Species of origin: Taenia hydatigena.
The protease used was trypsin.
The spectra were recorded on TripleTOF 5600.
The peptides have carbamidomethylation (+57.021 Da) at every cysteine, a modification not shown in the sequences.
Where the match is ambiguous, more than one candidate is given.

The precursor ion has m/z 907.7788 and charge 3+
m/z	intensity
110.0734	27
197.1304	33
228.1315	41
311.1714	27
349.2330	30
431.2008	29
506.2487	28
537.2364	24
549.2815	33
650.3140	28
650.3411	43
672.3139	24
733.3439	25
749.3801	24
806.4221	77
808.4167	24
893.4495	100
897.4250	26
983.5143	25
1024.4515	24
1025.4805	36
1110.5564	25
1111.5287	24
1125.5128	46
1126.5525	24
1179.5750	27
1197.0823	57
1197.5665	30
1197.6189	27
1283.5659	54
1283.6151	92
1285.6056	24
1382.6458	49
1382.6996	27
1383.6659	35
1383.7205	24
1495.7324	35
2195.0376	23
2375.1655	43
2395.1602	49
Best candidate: LTNPTYGDLNHLVSATMSGVTTCLR
Estimated probability: 90%
Not ruled out: none
Calculated monoisotopic mass: 2720.3262 Da
Precursor mass error: -4.3 ppm
Explained intensity: 45%
Measured neutral mass: 2720.315 Da
Peaks accounted for: imm H (110.0734), b2-H2O (197.1304), b3-H2O (311.1714), y3-NH3 (431.2008), y4 (549.2815), y5 (650.3411), y7 (806.4221), y8 (893.4495), y22^2 (1197.0823), y12 (1283.6151), y13 (1382.6996), y14 (1495.7324), y20 (2195.0376), y22-H2O (2375.1655)